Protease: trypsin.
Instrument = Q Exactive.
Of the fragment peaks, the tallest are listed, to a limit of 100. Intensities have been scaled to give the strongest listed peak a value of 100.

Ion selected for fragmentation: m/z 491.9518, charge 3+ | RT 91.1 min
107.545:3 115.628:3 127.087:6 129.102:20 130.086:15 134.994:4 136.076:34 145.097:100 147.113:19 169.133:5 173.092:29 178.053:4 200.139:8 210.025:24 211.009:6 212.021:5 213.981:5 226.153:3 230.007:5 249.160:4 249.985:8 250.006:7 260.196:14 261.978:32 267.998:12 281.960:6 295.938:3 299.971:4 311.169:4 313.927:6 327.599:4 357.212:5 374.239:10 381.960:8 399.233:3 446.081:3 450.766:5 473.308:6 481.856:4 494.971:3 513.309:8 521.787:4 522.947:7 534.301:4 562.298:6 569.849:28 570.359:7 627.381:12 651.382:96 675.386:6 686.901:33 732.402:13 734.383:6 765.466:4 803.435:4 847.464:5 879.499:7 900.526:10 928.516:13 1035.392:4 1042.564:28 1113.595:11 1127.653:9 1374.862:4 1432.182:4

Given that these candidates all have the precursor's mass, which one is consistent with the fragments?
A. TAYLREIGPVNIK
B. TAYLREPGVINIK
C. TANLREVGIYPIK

The answer is TAYLREIGPVNIK, option A.

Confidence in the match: 0.99
Peak identities: [(129.10, "y1-H2O"), (130.09, "y1-NH3"), (136.08, "imm Y"), (145.10, "a2"), (147.11, "y1"), (173.09, "b2"), (260.20, "y2"), (311.17, "internal PVN"), (357.21, "y3-NH3"), (374.24, "y3"), (399.23, "internal LRE"), (473.31, "y4"), (513.31, "y9++"), (562.30, "internal YLRE"), (569.85, "y10++"), (570.36, "y5"), (627.38, "y6"), (651.38, "y11++"), (686.90, "y12++"), (734.38, "b6"), (847.46, "b7")]